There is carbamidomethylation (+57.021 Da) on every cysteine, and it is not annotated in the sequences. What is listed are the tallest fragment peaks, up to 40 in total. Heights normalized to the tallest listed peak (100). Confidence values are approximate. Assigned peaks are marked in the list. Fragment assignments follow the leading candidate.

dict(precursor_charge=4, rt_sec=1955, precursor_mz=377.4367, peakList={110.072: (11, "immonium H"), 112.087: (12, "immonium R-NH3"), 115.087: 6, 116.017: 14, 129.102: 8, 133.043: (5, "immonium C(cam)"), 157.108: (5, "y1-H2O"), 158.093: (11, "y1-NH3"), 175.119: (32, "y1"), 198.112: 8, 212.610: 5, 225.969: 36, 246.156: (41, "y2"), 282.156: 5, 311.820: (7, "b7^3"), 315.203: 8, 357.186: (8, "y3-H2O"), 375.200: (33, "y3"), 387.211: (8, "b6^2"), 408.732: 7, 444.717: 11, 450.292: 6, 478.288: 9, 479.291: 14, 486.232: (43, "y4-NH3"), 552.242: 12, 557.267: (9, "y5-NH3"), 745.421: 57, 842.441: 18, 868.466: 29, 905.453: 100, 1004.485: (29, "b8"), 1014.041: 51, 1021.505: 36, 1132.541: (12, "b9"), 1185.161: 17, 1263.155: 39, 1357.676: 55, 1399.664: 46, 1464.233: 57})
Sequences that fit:
- REHRPPCAQEAR, 0.90
Mods: only the fixed ones | Calculated monoisotopic mass: 1505.7270 Da | Error: -6.1 ppm | Source protein: Sequestosome-1 (Sqstm1, O08623) | Protein's organism: Rattus norvegicus | Stretches of unproven order: R1-P6

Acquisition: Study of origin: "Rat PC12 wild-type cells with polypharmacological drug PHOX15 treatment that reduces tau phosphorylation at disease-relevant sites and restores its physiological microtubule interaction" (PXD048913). Source organism: Rattus norvegicus. The digest was prepared with trypsin. Acquired on Q Exactive.